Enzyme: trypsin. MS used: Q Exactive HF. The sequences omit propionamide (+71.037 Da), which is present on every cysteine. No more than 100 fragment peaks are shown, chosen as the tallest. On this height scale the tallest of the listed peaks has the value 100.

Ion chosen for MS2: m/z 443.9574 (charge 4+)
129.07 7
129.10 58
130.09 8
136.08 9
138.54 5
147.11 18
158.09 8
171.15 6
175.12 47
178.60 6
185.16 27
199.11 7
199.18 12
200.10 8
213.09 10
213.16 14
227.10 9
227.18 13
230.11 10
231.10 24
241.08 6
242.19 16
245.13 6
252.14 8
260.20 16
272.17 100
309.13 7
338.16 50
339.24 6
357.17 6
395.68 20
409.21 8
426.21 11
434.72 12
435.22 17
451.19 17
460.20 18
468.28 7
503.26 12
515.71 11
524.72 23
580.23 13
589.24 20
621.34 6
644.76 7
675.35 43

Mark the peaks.
175.12 -> y1, 503.26 -> y4, 252.14 -> y4++, 338.16 -> y6++, 395.68 -> y7++, 460.20 -> y8++, 524.72 -> y9++, 589.24 -> y10++, 242.19 -> b2, 339.24 -> b3, 468.28 -> b4, 158.09 -> y1-NH3, 451.19 -> y8-H2O++, 515.71 -> y9-H2O++, 580.23 -> y10-H2O++, 644.76 -> y11-NH3++

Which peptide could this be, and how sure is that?
KLPEQEEEDGDRGDR
Match confidence: secure, 99%

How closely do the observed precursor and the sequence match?
We calculate m/z 443.9566, so the error is +1.8 ppm.